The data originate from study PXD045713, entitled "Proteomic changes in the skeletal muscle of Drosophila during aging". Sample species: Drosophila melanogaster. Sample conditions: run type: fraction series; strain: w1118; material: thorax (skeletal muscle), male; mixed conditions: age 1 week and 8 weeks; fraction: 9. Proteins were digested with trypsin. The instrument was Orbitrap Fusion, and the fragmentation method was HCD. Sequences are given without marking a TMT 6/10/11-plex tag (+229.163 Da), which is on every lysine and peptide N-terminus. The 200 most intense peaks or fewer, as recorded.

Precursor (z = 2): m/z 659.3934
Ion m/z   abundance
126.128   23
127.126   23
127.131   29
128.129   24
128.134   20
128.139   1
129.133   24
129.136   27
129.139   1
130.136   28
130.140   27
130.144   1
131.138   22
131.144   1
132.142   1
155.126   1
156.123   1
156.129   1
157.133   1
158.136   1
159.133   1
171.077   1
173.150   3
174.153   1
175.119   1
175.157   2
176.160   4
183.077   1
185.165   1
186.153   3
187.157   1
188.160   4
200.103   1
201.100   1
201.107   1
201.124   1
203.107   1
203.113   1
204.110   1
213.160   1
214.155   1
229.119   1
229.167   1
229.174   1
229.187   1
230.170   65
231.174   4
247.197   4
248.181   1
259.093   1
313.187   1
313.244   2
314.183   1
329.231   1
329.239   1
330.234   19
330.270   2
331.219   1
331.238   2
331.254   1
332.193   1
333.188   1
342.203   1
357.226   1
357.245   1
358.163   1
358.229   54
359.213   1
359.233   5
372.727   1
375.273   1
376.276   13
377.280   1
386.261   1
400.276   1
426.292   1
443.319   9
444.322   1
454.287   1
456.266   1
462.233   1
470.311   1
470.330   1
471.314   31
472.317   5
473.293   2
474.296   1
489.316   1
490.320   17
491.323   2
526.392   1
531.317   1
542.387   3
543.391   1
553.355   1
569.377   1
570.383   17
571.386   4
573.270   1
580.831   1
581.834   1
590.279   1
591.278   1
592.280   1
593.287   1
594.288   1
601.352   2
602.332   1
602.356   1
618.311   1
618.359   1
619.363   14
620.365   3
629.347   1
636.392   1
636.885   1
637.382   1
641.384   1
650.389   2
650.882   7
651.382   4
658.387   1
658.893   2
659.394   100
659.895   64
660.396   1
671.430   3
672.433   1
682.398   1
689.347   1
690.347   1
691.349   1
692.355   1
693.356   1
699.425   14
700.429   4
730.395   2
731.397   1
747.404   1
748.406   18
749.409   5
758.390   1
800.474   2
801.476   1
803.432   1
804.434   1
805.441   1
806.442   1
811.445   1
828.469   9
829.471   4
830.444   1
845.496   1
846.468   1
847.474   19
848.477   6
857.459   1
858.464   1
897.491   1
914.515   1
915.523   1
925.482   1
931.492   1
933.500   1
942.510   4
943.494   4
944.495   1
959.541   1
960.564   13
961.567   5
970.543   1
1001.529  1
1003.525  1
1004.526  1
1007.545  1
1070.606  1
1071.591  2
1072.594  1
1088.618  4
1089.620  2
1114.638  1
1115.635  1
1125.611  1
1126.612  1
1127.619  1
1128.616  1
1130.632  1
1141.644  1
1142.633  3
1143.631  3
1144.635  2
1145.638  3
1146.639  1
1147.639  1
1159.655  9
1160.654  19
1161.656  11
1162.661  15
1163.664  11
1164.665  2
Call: QIVEENK
Posterior probability: 99%
Theoretical neutral mass: 1316.7706 Da; Precursor error: +1.3 ppm; Share of listed intensity explained: 83%; Bonds covered: 6 of 6; Protein: Transmembrane protein 208 (Tmem208, A1ZA77); Residues: 16-22; Species: Drosophila melanogaster; Order not fixed by the main ion series: none
Peak identities:
659.394 → precursor^2
230.170 → cleaved tag
659.895 → precursor^2 13C
358.229 → b1
471.314 → b2
127.131 → reporter ion
130.136 → reporter ion
129.136 → reporter ion
130.140 → reporter ion
129.133 → reporter ion
128.129 → reporter ion
126.128 → reporter ion
127.126 → reporter ion
131.138 → reporter ion
128.134 → reporter ion
847.474 → y5
330.234 → a1
748.406 → y4
570.383 → b3
490.320 → y2
619.363 → y3
699.425 → b4
376.276 → y1
960.564 → y6
828.469 → b5
443.319 → a2
650.882 → precursor-NH3^2
848.477 → y5 13C
359.233 → b1 13C
749.409 → y4 13C
961.567 → y6 13C
472.317 → b2 13C
651.382 → precursor-NH3^2 13C
700.429 → b4 13C
942.510 → b6
829.471 → b5 13C
231.174 → cleaved tag 13C
571.386 → b3 13C
620.365 → y3 13C
542.387 → a3
671.430 → a4
473.293 → y2-NH3
491.323 → y2 13C
730.395 → y4-H2O
650.389 → precursor-H2O^2
800.474 → a5
601.352 → y3-H2O
331.238 → a1 13C
660.396 → precursor^2 13C2
444.322 → a2 13C
377.280 → y1 13C
129.139 → reporter ion
801.476 → a5 13C
914.515 → a6
131.144 → reporter ion
213.160 → int IV
185.165 → int IV-CO
731.397 → y4-H2O 13C
130.144 → reporter ion
672.433 → a4 13C
229.119 → int VE
543.391 → a3 13C
811.445 → b5-NH3
830.444 → y5-NH3
682.398 → b4-NH3
342.203 → int IVE
132.142 → reporter ion 13C
553.355 → b3-NH3
602.332 → y3-NH3
454.287 → b2-NH3
474.296 → y2-NH3 13C
259.093 → int EE
915.523 → a6 13C
128.139 → reporter ion
358.163 → int VEE
925.482 → b6-NH3
602.356 → y3-H2O 13C
201.124 → int VE-CO